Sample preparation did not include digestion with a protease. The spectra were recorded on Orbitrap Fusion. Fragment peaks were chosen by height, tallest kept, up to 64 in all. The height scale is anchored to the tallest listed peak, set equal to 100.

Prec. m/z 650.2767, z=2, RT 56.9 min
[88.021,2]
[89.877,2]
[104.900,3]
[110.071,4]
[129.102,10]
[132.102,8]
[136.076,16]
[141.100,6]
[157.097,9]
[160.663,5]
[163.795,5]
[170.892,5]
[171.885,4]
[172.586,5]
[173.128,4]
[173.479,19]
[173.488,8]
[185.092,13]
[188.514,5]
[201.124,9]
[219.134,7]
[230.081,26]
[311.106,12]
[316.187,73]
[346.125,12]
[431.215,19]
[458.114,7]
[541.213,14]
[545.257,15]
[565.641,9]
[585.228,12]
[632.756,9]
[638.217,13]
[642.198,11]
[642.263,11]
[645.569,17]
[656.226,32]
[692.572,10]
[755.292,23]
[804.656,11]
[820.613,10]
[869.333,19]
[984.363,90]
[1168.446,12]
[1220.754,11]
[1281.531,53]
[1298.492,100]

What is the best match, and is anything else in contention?
YM[Oxidation]TDEVNDPSL (0.99)

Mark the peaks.
984.363 (b8) | 316.187 (y3) | 656.226 (b5) | 755.292 (b6) | 869.333 (b7) | 431.215 (y4) | 136.076 (imm Y) | 545.257 (y5) | 185.092 (internal PS) | 638.217 (b5-H2O) | 311.106 (b2) | 1168.446 (b10) | 346.125 (internal TDE) | 201.124 (y2-H2O) | 157.097 (internal PS-CO) | 132.102 (y1) | 219.134 (y2)

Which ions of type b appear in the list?
b2, b5, b6, b7, b8 and b10.